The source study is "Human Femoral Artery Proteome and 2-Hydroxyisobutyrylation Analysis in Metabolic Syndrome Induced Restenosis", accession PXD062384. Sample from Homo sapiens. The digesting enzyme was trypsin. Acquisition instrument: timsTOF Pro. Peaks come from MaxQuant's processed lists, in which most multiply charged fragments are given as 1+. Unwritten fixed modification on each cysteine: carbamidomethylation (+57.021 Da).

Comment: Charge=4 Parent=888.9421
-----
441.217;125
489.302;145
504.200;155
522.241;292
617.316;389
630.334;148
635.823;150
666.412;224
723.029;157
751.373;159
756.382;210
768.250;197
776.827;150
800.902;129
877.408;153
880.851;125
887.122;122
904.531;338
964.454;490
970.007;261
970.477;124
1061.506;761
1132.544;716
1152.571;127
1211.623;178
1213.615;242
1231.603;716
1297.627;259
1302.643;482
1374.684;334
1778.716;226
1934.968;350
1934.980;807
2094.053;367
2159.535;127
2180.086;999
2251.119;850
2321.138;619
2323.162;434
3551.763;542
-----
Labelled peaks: {"904.531": "y9", "1934.968": "y19", "2180.086": "y22", "2251.119": "y23", "877.408": "b8", "964.454": "b9", "1061.506": "b10", "1132.544": "b11", "1231.603": "b12", "1302.643": "b13", "756.382": "y15-NH3 2+", "1152.571": "y24-H2O 2+", "522.241": "b10-H2O 2+", "1213.615": "b12-H2O", "800.902": "b17-H2O 2+"}
Rank 1: SRPQASSYSPAVAASSAPATHTSYSEGPAAPAPKPR (confidence 90%)
Mods: none
Monoisotopic mass: 3551.7393 Da
Share of listed intensity explained: 51%
Cleavages seen: 9 of 35
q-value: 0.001
Source protein: Isoform 2 of LIM domain-binding protein 3 (LDB3, O75112-2)
Location: 251-286
Precursor neutral mass: 3551.739 Da
Order not fixed by the main ion series: S1-Y8, S15-A17, P18-G27, P28-R36